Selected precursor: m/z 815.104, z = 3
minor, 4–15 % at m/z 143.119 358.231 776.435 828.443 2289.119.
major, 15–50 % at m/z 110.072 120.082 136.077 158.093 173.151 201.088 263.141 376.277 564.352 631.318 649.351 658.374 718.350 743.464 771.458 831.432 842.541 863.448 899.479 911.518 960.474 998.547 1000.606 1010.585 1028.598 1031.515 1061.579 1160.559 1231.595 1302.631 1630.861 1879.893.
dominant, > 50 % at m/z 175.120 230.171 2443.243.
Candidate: NK[+229.1629]GELVSAIAAEAELSNAAAER (0.99)
Matched intensity: 59%; Species: Cupriavidus necator; Measured neutral mass: 2442.290 Da; Order not shown by the fragments: N1-E4, V6-A8, N17-E21
Ions assigned:
  158.093 y1-17
  175.120 y1
  201.088 int. AE
  230.171 whole tag
  631.318 y6
  658.374 b4
  718.350 y7
  743.464 a5
  771.458 b5
  831.432 y8
  960.474 y9
  1000.606 a8
  1010.585 b8-18
  1028.598 b8
  1031.515 y10
  1061.579 b20-18^2+
  1160.559 y11
  1231.595 y12
  1302.631 y13

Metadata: Species sampled: Cupriavidus necator H16. Experimental condition: strain: H16; material: cells. Proteins were digested with trypsin. Tandem mass spectra were obtained on Q Exactive. Where isotope peaks gave a fragment's charge, it was converted to its singly charged m/z.